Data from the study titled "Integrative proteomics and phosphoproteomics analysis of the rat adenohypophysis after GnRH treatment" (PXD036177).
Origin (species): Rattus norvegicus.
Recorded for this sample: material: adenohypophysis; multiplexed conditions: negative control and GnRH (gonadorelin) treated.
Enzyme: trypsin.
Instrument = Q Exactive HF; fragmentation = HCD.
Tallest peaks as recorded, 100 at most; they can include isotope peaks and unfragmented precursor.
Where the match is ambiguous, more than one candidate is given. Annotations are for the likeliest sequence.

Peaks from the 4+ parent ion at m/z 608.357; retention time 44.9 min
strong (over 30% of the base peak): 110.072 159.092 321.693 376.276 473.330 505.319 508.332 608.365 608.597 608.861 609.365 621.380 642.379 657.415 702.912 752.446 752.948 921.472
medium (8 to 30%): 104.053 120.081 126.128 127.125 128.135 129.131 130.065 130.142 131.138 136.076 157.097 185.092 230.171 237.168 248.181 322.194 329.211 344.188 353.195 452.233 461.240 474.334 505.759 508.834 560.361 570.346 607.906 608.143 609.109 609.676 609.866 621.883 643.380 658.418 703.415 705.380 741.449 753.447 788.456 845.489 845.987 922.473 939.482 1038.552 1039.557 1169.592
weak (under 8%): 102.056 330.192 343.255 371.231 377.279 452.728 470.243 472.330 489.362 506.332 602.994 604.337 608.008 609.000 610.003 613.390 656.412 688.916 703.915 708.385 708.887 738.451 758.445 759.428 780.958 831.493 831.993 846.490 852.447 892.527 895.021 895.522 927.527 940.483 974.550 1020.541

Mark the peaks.
376.28 is y1, 505.32 is y2, 642.38 is y3, 321.69 is y3^2, 741.45 is y4, 371.23 is y4^2, 927.53 is y5, 708.39 is y9^2, 343.26 is b1, 508.33 is b5^2, 621.38 is b7^2, 702.91 is b8^2, 752.45 is b9^2, 845.49 is b10^2, 895.02 is b11^2, 570.35 is internal K[TMT6plex]DP, 102.06 is immonium E, 110.07 is immonium H, 136.08 is immonium Y, 159.09 is immonium W, 230.17 is whole tag, 126.13 is tag reporter, 127.13 is tag reporter, 128.14 is tag reporter, 129.13 is tag reporter, 130.14 is tag reporter, 131.14 is tag reporter, 322.19 is y3^2 13C, 377.28 is y1 13C, 508.83 is b5^2 13C, 621.88 is b7^2 13C, 643.38 is y3 13C, 703.42 is b8^2 13C, 703.92 is b8^2 13C2, 708.89 is y9^2 13C, 752.95 is b9^2 13C, 753.45 is b9^2 13C2, 845.99 is b10^2 13C, 846.49 is b10^2 13C2, 895.52 is b11^2 13C

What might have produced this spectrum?
[TMT6plex]-LSLK[TMT6plex]DPEYVWVHEK[TMT6plex] (99%)
Probably mixed in: [TMT6plex]-IM[Oxidation]NTFSVMPSPK[TMT6plex] [z=3] - 473.33 is y2, 560.36 is y3, 604.34 is b3, 657.42 is y4, 705.38 is b4, 788.46 is y5, 852.45 is b5, 939.48 is b6, 974.55 is y7, 1038.55 is b7, 1169.59 is b8